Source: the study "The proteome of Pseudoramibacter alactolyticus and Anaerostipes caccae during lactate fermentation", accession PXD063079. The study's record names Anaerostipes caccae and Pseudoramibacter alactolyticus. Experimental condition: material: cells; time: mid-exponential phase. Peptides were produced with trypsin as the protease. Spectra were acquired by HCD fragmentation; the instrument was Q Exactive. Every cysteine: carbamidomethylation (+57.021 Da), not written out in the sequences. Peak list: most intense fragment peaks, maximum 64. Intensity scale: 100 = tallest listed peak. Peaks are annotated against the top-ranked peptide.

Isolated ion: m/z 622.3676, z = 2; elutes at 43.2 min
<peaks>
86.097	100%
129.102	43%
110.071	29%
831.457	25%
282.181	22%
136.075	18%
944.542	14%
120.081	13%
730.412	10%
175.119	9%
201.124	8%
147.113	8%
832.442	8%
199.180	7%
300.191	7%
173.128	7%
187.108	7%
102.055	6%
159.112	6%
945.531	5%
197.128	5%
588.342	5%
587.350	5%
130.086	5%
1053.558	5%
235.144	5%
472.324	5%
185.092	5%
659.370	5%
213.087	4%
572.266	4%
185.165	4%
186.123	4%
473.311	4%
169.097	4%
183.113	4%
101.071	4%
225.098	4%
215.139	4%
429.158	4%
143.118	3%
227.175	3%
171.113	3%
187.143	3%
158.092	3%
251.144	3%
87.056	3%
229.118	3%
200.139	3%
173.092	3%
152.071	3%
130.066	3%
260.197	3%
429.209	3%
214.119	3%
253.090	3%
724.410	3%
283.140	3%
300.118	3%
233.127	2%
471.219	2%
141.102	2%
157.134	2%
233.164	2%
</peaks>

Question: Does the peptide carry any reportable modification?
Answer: No modification to report.

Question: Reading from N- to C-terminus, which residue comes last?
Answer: Lysine, written K.

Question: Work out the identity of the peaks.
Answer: 86.097 = Imm-L/I | 129.102 = y1-H2O | 831.457 = y8 | 282.181 = b3-H2O | 944.542 = y9 | 730.412 = y7 | 201.124 = int SI | 147.113 = y1 | 199.180 = int II-CO | 300.191 = b3 | 173.128 = int SI-CO | 187.108 = b2 | 159.112 = a2 | 197.128 = int IT-H2O | 588.342 = y5 | 130.086 = y1-NH3 | 659.370 = y6 | 186.123 = int NV-CO | 473.311 = y4 | 169.097 = b2-H2O | 183.113 = int SI-H2O | 215.139 = int IT | 227.175 = int II | 187.143 = int IT-CO | 87.056 = Imm-N | 173.092 = int TA | 260.197 = y2 | 214.119 = int NV

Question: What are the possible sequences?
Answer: VSIITAADNVLK [99%]

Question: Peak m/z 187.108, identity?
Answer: The m/z 187.108 peak is b2, meaning the first 2 residues (VS), charge 1+.

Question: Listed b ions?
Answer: b2 and b3.